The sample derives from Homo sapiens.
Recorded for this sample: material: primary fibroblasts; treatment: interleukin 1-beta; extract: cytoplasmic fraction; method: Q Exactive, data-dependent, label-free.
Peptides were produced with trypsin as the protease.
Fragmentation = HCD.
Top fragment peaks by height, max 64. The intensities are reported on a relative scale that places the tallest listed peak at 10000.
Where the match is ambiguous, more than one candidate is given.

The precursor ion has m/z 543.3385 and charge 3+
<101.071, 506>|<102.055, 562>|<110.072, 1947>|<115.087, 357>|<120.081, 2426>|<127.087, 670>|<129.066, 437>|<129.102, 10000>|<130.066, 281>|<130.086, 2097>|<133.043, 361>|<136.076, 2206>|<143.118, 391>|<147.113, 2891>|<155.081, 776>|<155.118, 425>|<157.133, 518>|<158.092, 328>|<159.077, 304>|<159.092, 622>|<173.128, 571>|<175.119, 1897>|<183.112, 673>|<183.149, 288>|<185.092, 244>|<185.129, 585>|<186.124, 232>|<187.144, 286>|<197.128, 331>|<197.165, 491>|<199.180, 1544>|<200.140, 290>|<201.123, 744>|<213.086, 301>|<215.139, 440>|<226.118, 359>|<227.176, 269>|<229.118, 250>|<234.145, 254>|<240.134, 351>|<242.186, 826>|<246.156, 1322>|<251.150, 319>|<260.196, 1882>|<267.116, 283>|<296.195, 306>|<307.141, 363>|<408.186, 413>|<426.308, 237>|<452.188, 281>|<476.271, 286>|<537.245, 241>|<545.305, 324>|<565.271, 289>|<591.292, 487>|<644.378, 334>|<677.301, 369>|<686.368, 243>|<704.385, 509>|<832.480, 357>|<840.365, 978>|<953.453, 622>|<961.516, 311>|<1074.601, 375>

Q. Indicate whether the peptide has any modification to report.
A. Nope.

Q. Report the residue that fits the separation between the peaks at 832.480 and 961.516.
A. They sit 129.036 apart, and that matches glutamate (E) (residue mass 129.043).

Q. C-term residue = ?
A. K (lysine).

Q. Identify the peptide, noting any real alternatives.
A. KALLKLEKLDTDLK [99%]

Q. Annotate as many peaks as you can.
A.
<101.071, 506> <unknown>|<102.055, 562> <immonium E>|<110.072, 1947> <unknown>|<115.087, 357> <unknown>|<120.081, 2426> <unknown>|<127.087, 670> <unknown>|<129.066, 437> <unknown>|<129.102, 10000> <y1-18>|<130.066, 281> <unknown>|<130.086, 2097> <y1-17>|<133.043, 361> <unknown>|<136.076, 2206> <unknown>|<143.118, 391> <unknown>|<147.113, 2891> <y1>|<155.081, 776> <unknown>|<155.118, 425> <unknown>|<157.133, 518> <unknown>|<158.092, 328> <unknown>|<159.077, 304> <unknown>|<159.092, 622> <unknown>|<173.128, 571> <unknown>|<175.119, 1897> <unknown>|<183.112, 673> <b2-17>|<183.149, 288> <unknown>|<185.092, 244> <unknown>|<185.129, 585> <unknown>|<186.124, 232> <unknown>|<187.144, 286> <unknown>|<197.128, 331> <unknown>|<197.165, 491> <unknown>|<199.180, 1544> <unknown>|<200.140, 290> <b2>|<201.123, 744> <unknown>|<213.086, 301> <unknown>|<215.139, 440> <unknown>|<226.118, 359> <unknown>|<227.176, 269> <unknown>|<229.118, 250> <unknown>|<234.145, 254> <unknown>|<240.134, 351> <unknown>|<242.186, 826> <y2-18>|<246.156, 1322> <unknown>|<251.150, 319> <unknown>|<260.196, 1882> <y2>|<267.116, 283> <unknown>|<296.195, 306> <b3-17>|<307.141, 363> <unknown>|<408.186, 413> <unknown>|<426.308, 237> <b4>|<452.188, 281> <unknown>|<476.271, 286> <y4>|<537.245, 241> <unknown>|<545.305, 324> <unknown>|<565.271, 289> <unknown>|<591.292, 487> <y5>|<644.378, 334> <unknown>|<677.301, 369> <unknown>|<686.368, 243> <y6-18>|<704.385, 509> <y6>|<832.480, 357> <y7>|<840.365, 978> <unknown>|<953.453, 622> <unknown>|<961.516, 311> <y8>|<1074.601, 375> <y9>